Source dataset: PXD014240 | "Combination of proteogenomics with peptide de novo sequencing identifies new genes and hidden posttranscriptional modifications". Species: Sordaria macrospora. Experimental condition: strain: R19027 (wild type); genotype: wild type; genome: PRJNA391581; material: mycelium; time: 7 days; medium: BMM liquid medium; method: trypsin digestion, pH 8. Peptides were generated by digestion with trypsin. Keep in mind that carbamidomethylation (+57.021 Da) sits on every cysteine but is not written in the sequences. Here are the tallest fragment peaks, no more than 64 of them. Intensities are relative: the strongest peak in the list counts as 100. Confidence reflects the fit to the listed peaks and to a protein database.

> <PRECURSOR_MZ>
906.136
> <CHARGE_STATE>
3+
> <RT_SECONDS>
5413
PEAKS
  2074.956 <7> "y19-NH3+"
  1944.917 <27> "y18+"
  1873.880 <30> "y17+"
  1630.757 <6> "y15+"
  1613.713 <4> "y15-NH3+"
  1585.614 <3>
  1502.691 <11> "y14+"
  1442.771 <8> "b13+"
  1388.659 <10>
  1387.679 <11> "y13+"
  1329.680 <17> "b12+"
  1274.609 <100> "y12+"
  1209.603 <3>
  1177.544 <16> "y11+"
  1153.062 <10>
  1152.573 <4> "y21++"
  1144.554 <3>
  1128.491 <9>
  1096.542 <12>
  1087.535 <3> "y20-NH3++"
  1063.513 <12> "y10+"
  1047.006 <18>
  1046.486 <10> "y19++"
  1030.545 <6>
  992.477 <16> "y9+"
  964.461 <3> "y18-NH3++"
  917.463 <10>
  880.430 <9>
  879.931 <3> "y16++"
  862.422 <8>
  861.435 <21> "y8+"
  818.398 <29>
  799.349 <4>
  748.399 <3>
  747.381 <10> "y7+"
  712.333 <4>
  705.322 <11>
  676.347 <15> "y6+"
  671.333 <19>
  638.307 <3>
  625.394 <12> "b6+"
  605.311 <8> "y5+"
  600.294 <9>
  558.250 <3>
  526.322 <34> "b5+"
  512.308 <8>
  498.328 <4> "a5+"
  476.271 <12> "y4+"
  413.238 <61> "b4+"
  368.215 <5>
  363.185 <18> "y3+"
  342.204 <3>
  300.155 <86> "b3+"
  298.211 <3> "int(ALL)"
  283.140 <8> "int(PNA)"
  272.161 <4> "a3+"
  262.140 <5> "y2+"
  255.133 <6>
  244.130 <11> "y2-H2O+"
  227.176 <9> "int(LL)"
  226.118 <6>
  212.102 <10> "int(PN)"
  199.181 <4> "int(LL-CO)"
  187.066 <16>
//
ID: DALLLVFAN[+0.9840]KQDLPNAMNAAEITDK
Estimated confidence: probable, 95%
Other possibilities: nothing close
Modifications: deamidation on N9; Elemental formula: C119H194N30O40S; Bonds covered: 21 of 24; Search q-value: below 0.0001; Source protein: ADP-ribosylation factor (SMACR_01609, A0A8S9A3R3); Organism: Sordaria macrospora; Observed mass: 2715.386 Da